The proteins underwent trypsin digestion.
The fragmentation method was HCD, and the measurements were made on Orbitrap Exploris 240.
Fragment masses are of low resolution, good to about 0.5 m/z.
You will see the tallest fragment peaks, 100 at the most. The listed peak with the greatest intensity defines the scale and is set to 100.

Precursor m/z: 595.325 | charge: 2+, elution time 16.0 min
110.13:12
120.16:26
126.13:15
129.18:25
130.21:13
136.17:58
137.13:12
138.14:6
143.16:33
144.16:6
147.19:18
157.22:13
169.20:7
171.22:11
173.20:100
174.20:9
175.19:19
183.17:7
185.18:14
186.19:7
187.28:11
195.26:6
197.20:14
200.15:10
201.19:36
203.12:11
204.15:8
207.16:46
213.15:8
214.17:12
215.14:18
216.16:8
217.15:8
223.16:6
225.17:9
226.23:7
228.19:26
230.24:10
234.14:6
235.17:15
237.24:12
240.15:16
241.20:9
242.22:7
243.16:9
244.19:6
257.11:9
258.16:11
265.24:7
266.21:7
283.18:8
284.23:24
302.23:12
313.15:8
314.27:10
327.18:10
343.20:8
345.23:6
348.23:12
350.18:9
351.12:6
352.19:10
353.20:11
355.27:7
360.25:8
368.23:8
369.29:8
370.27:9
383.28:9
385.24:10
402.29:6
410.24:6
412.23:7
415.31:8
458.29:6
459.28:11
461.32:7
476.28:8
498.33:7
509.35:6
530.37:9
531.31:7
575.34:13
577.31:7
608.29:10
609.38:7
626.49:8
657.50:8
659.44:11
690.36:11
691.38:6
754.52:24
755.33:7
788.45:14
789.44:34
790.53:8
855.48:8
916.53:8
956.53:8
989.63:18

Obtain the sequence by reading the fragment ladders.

The precursor's neutral mass is 1188.635 Da, given m/z 595.325 and charge 2+.

y ladder from the C-terminus, baseline water + proton = 19.018:
y1 147.19: +128.17 = K/Q
y3 348.23: +201.04 = a gap that may be N + S (this step gives no order)
y4 476.28: +128.05 = K/Q
y5 575.34: +99.06 = V
y6 690.36: +115.02 = D
y7 789.44: +99.08 = V
y9 989.63: +200.19 = a gap that may be A + E, or C + P, or L/I + S, or T + V (this step gives no order)
End of the y ladder to MH+: 200.01 = a gap that may be A + E, or C + P, or L/I + S, or T + V (this step gives no order)

b series, N-terminal residue first, counted from a proton (1.007):
b2 201.19: +200.18 = a gap that may be A + E, or C + P, or L/I + S, or T + V (this step gives no order)
b3 302.23: +101.04 = T

Between the cleavages of b 302.23 and y 789.44, by the precursor mass: 98.98 = V

These steps get as far as <gap 200.18>TVVDV(K/Q)<gap 201.04>(K/Q), leaving the gaps open.

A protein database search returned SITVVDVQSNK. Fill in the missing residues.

200.18 = SI (calculated 200.116)
201.04 = SN (calculated 201.075)
Whole peptide: calculated 1188.635 Da, measured 1188.635.

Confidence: 99%
Peaks accounted for: 173.20 [a2], 201.19 [b2], 789.44 [y7], 129.18 [y1-H2O], 284.23 [b3-H2O], 989.63 [y9], 147.19 [y1], 575.34 [y5], 348.23 [y3], 302.23 [b3], 690.36 [y6], 459.28 [y4-NH3], 243.16 [y2-H2O], 383.28 [b4-H2O], 476.28 [y4], 790.53 [y7 M+1], 183.17 [b2-H2O], 691.38 [y6 M+1], 458.29 [y4-H2O]